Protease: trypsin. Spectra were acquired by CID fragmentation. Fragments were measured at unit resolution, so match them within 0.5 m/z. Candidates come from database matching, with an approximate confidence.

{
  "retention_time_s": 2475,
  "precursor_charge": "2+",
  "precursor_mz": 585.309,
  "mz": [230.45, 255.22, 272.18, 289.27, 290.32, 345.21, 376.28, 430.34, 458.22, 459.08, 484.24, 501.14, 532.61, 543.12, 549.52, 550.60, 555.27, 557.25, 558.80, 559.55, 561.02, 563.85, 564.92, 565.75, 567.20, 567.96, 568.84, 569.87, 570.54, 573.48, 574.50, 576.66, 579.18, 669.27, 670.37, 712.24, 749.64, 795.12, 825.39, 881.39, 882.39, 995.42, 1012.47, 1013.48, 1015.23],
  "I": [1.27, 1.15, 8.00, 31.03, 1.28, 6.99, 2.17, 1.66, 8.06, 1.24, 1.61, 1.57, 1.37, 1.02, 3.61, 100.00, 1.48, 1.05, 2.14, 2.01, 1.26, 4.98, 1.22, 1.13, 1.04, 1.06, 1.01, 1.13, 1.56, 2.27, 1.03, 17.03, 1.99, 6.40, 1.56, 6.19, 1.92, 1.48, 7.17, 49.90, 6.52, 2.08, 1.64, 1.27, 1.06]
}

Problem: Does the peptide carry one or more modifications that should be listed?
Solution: Yes, record a TMT 6/10/11-plex tag on the N-terminus.

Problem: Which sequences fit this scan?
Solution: (+229.16)-DLPNPDNR
Est. probability: 99%

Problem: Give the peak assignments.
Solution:
272.18  y2-NH3
289.27  y2
345.21  b1
458.22  b2
459.08  b2 isotope
669.27  b4
670.37  b4 isotope
712.24  y6
825.39  y7
881.39  b6
882.39  b6 isotope
995.42  b7

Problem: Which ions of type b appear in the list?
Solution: b1, b2, b4, b6 and b7.

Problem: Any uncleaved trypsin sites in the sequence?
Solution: None were missed.